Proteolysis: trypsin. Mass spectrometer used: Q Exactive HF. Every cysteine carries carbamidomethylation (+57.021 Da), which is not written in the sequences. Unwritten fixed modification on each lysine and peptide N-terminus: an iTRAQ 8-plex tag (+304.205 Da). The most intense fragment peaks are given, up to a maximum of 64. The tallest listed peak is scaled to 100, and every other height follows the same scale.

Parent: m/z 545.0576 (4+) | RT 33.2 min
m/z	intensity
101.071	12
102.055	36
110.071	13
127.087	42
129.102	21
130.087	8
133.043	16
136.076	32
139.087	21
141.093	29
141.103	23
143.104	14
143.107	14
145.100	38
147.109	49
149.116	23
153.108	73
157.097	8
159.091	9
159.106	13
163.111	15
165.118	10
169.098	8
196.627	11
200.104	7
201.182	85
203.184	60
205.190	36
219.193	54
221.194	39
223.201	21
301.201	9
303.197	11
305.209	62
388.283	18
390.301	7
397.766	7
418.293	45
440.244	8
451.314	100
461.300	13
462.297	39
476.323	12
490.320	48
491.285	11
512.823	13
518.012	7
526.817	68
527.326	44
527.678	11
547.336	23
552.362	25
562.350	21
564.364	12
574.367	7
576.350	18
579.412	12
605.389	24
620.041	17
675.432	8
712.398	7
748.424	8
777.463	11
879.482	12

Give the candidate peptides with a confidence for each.
WKEVAQDCTK, 0.99

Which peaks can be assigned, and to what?
451.314 y1, 552.362 y2, 712.398 y3, 491.285 b1, 462.297 b2++, 526.817 b3++, 576.350 b4++, 101.071 imm. Q, 102.055 imm. E, 133.043 imm. C(cam), 159.091 imm. W, 305.209 intact tag

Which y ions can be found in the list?
y1, y2 and y3.